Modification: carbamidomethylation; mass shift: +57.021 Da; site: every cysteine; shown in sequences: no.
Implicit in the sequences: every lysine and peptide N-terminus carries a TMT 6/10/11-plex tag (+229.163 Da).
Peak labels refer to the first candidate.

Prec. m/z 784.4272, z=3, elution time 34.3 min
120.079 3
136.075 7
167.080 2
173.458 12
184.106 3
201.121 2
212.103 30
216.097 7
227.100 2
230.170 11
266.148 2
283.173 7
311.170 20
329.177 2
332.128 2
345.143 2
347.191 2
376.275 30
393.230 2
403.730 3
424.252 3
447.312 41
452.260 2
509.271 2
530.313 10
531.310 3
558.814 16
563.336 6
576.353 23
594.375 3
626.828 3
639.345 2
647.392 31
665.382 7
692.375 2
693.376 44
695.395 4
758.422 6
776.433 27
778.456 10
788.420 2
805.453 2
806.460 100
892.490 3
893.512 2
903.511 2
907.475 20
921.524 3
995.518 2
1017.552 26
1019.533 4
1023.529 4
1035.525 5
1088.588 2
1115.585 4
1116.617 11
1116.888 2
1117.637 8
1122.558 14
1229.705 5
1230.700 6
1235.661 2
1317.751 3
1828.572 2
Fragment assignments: y1 = 376.275 | y2 = 447.312 | y3 = 576.353 | y4 = 647.392 | y5 = 776.433 | y6 = 907.475 | y7 = 1035.525 | y8 = 1122.558 | b3 = 530.313 | b4 = 693.376 | b5 = 806.460 | b6 = 903.511 | b7 = 1017.552 | b8 = 1116.617 | b9 = 1229.705 | y5-H2O = 758.422 | a4 = 665.382 | int(PN-CO) = 184.106 | int(LS) = 201.121 | int(PN) = 212.103 | int(SQ) = 216.097 | int(PNV) = 311.170 | int(MEA) = 332.128 | int(LPNV) = 424.252 | int(PNVLSQ) = 639.345 | imm. Y = 136.075 | intact tag = 230.170 | b9+i = 1230.700
Peptide matches: {"SVNYLPNVLSQMEAEAK": 0.99}
Monoisotopic mass: 2350.2608 Da; Precursor mass error: -0.4 ppm; Intensity explained: 78%; Precursor neutral mass: 2350.260 Da

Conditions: organism=Arabidopsis thaliana. Conditions of this sample: material: seedling. The proteins had been digested by trypsin. The peptide ions were fragmented by HCD; the mass spectrometer was Q Exactive.